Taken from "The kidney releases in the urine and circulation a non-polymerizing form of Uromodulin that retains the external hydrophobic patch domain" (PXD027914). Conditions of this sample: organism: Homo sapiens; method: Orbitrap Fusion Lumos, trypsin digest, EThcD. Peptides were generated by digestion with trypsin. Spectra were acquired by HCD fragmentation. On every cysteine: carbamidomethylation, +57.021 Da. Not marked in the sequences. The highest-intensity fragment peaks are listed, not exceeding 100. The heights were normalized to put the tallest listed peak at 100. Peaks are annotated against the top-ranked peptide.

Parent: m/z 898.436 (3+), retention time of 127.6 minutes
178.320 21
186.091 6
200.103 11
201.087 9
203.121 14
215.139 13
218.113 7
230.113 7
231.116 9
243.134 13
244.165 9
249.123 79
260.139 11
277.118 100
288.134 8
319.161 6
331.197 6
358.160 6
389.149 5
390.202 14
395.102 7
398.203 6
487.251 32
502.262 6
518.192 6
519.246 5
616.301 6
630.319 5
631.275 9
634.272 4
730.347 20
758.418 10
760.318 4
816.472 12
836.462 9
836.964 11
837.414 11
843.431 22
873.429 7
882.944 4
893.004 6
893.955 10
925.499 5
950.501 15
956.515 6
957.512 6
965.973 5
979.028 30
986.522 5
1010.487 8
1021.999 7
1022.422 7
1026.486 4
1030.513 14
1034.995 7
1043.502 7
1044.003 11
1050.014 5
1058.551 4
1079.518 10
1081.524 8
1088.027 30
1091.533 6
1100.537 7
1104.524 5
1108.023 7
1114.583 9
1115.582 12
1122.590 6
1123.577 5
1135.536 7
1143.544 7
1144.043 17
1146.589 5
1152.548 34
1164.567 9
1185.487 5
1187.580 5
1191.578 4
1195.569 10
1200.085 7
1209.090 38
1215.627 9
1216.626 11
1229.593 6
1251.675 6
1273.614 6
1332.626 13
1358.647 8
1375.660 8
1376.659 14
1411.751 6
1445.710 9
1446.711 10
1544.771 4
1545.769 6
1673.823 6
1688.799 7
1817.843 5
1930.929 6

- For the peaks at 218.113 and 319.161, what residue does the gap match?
  A difference of 101.048 is observed; it matches threonine (T), residue mass 101.048.

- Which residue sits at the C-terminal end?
  It is alanine (A).

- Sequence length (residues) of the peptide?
  It contains 23 residues.

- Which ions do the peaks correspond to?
  y2-H2O+ 200.103, y2-NH3+ 201.087, internal EL-CO 215.139, y2+ 218.113, internal TQ 230.113, internal EL 243.134, a2+ 249.123, b2+ 277.118, y3+ 319.161, internal LED 358.160, internal DCL 389.149, b3+ 390.202, internal PATQ 398.203, y5+ 487.251, internal LEDC 518.192, b4+ 519.246, b5+ 634.272, y15++ 837.414, y8+ 873.429, y16++ 893.955, y17++ 950.501, b16-H2O++ 965.973, y9+ 1010.487, y18-NH3++ 1021.999, y18++ 1030.513, y19-NH3++ 1079.518, y10+ 1081.524, y19++ 1088.027, b19-H2O++ 1143.544, b19-NH3++ 1144.043, b19++ 1152.548, y11+ 1195.569, y21-H2O++ 1200.085, y21++ 1209.090, b21-H2O++ 1229.593, y22++ 1273.614, y12+ 1332.626, y13+ 1445.710, y13+ iso1 1446.711, y14+ 1544.771, y14+ iso1 1545.769, y15+ 1673.823, b16-H2O+ 1930.929

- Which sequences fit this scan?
  #1 FELEDCLIEVLHNAHKEEPATQA, 99%
Looks chimeric with: MVFTSSADGGSYICTGTLLNNGNSPK, charge 3, m/z 897.75; its peaks: b2+ 231.116, y2+ 244.165, y3+ 331.197, y5+ 502.262, y6+ 616.301, y7+ 730.347, y8+ 843.431, y9+ 956.515, y11+ 1114.583, y12+ 1215.627, y13+ 1375.660